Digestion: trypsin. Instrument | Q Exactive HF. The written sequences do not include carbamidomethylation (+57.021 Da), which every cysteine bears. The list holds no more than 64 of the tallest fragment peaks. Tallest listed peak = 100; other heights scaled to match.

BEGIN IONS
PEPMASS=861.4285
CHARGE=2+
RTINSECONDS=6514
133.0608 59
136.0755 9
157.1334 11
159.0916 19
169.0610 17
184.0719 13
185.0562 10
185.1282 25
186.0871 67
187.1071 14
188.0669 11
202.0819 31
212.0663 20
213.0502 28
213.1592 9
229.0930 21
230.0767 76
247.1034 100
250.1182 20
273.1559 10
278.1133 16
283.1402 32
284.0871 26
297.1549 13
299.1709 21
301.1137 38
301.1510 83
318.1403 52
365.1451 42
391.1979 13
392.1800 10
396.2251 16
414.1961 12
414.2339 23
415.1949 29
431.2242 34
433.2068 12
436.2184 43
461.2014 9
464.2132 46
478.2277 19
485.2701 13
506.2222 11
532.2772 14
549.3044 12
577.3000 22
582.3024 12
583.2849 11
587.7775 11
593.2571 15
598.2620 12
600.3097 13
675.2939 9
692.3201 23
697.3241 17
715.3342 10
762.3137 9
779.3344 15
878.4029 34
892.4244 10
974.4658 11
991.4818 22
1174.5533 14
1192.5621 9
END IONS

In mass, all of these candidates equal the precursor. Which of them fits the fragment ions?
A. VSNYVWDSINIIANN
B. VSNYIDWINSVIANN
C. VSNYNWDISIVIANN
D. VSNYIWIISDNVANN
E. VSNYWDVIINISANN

B, peptide VSNYIDWINSVIANN. Ion matches (b and y): 7 for A, 12 for B, 8 for C, 7 for D and 6 for E.

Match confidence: almost certain, 99%
Peak labels:
ion	m/z
y1+	133.0608
y2+	247.1034
y3+	318.1403
y4+	431.2242
b2+	187.1071
b3+	301.1510
b4+	464.2132
b5+	577.3000
b6+	692.3201
b7+	878.4029
b8+	991.4818
b10+	1192.5621
y2-H2O+	229.0930
y2-NH3+	230.0767
y3-NH3+	301.1137
y4-NH3+	414.1961
b3-H2O+	283.1402
b6-NH3+	675.2939
b8-NH3+	974.4658
b10-H2O+	1174.5533
a3+	273.1559
a4+	436.2184
a5+	549.3044
int(IA-CO)	157.1334
int(SN-H2O)	184.0719
int(IA)	185.1282
int(AN)	186.0871
int(SN)	202.0819
int(VI)	213.1592
int(NY-CO)	250.1182
int(NY)	278.1133
int(IAN)	299.1709
int(SNY)	365.1451
int(NYI)	391.1979
int(YID)	392.1800
int(INSV)	414.2339
int(IDW)	415.1949
int(SNYI)	478.2277
int(NYID)	506.2222
Imm-Y	136.0755
Imm-W	159.0916